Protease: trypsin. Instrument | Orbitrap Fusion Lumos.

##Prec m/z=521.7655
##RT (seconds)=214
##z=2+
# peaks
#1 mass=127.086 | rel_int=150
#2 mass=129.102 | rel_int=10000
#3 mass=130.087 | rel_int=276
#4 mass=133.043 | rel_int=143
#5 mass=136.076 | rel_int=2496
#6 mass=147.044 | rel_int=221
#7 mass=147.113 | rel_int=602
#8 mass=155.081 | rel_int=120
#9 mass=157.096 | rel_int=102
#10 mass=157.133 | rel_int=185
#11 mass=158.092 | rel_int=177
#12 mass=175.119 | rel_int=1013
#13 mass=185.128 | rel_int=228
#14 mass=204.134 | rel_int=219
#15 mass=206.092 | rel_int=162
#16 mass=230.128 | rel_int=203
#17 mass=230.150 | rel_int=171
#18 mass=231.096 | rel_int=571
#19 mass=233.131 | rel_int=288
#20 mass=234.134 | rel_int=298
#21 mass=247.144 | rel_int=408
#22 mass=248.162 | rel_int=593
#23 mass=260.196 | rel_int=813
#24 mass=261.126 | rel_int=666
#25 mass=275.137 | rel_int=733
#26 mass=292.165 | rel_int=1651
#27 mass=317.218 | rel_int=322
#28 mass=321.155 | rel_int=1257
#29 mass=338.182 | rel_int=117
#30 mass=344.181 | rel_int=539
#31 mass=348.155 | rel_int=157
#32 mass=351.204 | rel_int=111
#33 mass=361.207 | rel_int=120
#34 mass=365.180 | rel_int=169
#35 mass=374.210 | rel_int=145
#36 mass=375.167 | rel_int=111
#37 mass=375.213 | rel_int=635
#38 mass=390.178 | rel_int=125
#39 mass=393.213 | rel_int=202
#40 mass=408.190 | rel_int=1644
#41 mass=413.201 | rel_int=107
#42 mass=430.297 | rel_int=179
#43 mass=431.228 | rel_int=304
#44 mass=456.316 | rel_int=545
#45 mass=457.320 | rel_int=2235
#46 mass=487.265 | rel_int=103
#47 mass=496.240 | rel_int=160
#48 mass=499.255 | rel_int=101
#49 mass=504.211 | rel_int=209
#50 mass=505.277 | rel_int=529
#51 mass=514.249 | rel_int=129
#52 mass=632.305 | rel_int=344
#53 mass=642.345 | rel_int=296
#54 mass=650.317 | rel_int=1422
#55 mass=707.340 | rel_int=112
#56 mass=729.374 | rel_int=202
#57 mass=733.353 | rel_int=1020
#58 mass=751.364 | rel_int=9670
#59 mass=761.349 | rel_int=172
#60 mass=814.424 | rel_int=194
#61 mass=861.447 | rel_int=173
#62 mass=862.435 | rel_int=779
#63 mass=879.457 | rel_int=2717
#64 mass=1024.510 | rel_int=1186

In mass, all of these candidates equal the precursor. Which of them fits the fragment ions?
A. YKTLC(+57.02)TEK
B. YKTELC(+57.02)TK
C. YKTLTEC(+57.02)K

The peptide is YKTELC(+57.02)TK (B). b and y ion matches: 6 for A, 8 for B and 6 for C.

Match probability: 99%
Fragment assignments: 129.10 [y(1)-H2O] | 130.09 [y(1)-NH3] | 133.04 [immonium C(cam)] | 136.08 [immonium Y] | 147.11 [y(1)] | 230.15 [y(2)-H2O] | 231.10 [int. TE] | 248.16 [y(2)] | 275.14 [b(2)-NH3] | 292.17 [b(2)] | 344.18 [int. TEL] | 375.17 [int. LC(+57.02)T] | 390.18 [y(3)-H2O] | 393.21 [b(3)] | 408.19 [y(3)] | 431.23 [y(7)-H2O(2+)] | 504.21 [int. TELC(+57.02)] | 632.31 [y(5)-H2O] | 650.32 [y(5)] | 733.35 [y(6)-H2O] | 751.36 [y(6)] | 861.45 [y(7)-H2O] | 862.44 [y(7)-NH3] | 879.46 [y(7)]